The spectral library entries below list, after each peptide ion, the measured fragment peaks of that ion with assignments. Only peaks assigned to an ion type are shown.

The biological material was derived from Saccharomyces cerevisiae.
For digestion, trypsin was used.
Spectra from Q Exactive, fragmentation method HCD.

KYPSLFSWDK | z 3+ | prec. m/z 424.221
(120.081,100) = imm(F)
(129.102,18) = y1-H2O+
(130.086,8) = y1-NH3+
(136.075,4) = imm(Y)
(147.113,15) = y1+
(159.091,12) = imm(W)
(185.091,4) = PS internal
(246.123,5) = SW-CO internal
(262.139,25) = y2+
(274.118,3) = SW internal
(280.166,3) = PSL-H2O internal
(298.175,12) = PSL internal
(389.145,3) = SWD internal
(448.219,10) = y3+
(458.238,4) = b4-H2O+
(476.252,10) = b4+
(535.248,28) = y4+
(664.309,3) = y5-H2O+
(682.316,13) = y5+
Confidence in the match: firm, 99%

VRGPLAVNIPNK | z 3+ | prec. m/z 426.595
(129.102,24) = y1-H2O+
(130.086,15) = y1-NH3+
(147.113,17) = y1+
(239.149,3) = b2-NH3+
(261.156,13) = y2+
(341.181,5) = y3-NH3+
(358.208,100) = y3+
(471.292,14) = y4+
(523.335,17) = b5+
(566.377,17) = a6+
(568.305,5) = y5-NH3+
(585.333,26) = y5+
(594.370,68) = b6+
(665.449,5) = a7+
(684.396,10) = y6+
(693.438,6) = b7+
(807.476,13) = b8+
Confidence in the match: firm, 99%

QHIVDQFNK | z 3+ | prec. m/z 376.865
(84.045,45) = imm(Q-NH3)
(84.081,29) = imm(K-NH3)
(86.097,62) = imm(L/I)
(88.040,14) = imm(D)
(101.071,22) = a1+
(110.071,12) = imm(H)
(120.081,41) = imm(F)
(129.102,65) = y1-H2O+
(130.086,16) = y1-NH3+
(147.112,21) = y1+
(244.091,11) = DQ internal
(244.128,10) = y2-NH3+
(248.112,21) = b2-H2O+
(249.097,100) = b2-NH3+
(261.154,39) = y2+
(262.117,3) = FN internal
(266.123,36) = b2+
(297.153,3) = b5++
(361.197,15) = b3-H2O+
(362.179,38) = b3-NH3+
(379.207,67) = b3+
(408.222,30) = y3+
(460.263,5) = b4-H2O+
(461.251,12) = b4-NH3+
(478.276,5) = b4+
(519.256,39) = y4-NH3+
(536.278,3) = y4+
(575.290,4) = b5-H2O+
(576.276,19) = b5-NH3+
(593.308,4) = b5+
(634.280,4) = y5-NH3+
(651.304,11) = y5+
Confidence in the match: firm, 99%